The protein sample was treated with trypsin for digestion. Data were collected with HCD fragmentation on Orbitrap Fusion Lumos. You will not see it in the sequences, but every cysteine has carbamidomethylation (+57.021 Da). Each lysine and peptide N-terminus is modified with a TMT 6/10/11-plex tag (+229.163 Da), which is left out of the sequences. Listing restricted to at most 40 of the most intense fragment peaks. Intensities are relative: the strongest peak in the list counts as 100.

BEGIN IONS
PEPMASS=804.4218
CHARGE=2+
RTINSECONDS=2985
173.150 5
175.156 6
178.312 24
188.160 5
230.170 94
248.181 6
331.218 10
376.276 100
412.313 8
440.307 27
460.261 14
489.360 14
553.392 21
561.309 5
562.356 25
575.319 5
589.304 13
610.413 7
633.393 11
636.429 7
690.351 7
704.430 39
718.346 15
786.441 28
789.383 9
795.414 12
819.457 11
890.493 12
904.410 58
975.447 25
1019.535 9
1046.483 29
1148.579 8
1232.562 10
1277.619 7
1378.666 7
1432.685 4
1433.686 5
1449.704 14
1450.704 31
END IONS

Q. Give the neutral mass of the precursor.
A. The value is 1606.829 Da, the product of (m/z − 1.00728) and 2.

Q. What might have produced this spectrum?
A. TEEEADAAWK
Reliability: secure, 99%

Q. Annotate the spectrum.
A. 230.170 is whole tag; 331.218 is b1; 376.276 is y1; 460.261 is b2; 561.309 is a3; 562.356 is y2; 589.304 is b3; 633.393 is y3; 690.351 is a4; 704.430 is y4; 718.346 is b4; 789.383 is b5; 795.414 is p-H2O²⁺; 819.457 is y5; 890.493 is y6; 904.410 is b6; 975.447 is b7; 1019.535 is y7; 1046.483 is b8; 1148.579 is y8; 1232.562 is b9; 1277.619 is y9

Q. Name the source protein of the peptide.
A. WEB family protein At5g16730, chloroplastic (At5g16730, Q9LFE4), residues 580 to 589; it is shared, with other genes numbering 2.

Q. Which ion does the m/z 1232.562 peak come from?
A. At m/z 1232.562: b9, corresponding to the first 9 residues (TEEEADAAW), charge 1+.

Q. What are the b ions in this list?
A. b1, b2, b3, b4, b5, b6, b7, b8 and b9.

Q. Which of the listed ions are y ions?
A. y1, y2, y3, y4, y5, y6, y7, y8 and y9.